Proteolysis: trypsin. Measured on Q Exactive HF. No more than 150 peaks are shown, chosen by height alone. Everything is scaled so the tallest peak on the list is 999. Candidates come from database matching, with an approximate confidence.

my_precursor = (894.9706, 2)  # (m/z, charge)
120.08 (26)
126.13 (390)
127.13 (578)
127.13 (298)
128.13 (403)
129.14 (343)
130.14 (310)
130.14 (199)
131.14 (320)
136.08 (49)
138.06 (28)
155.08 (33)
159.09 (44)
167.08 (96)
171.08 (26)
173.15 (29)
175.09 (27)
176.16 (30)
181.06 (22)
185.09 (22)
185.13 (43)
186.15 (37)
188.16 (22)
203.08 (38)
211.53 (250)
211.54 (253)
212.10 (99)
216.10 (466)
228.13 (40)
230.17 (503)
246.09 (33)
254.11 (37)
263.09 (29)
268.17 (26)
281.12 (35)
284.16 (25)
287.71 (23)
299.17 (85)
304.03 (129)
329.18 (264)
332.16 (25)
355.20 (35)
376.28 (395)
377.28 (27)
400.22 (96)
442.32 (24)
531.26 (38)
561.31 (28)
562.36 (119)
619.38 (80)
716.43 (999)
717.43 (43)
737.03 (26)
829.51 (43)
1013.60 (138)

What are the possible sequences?
TNLAMMNPSLPGWK[TMT6plex]
Conf.: almost certain
Next best: -

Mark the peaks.
716.43: y4
127.13: reporter ion
230.17: whole tag
216.10: b2
128.13: reporter ion
376.28: y1
126.13: reporter ion
129.14: reporter ion
131.14: reporter ion
130.14: reporter ion
127.13: reporter ion
329.18: b3
130.14: reporter ion
1013.60: y7
562.36: y2
212.10: internal-NP
167.08: internal-PS-H2O
400.22: b4
299.17: internal-NLA
619.38: y3
159.09: immonium W
185.13: internal-LA
717.43: y4 M+1
829.51: y5
228.13: internal-NL
203.08: internal-AM
531.26: b5
355.20: internal-SLPG
155.08: internal-PG
246.09: internal-MN
263.09: internal-MM
175.09: internal-AM-CO
377.28: y1 M+1
268.17: internal-LPG
185.09: internal-PS

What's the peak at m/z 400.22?
The peak at m/z 400.22 is assigned to b4, which represents the first 4 residues (TNLA), charge 1+.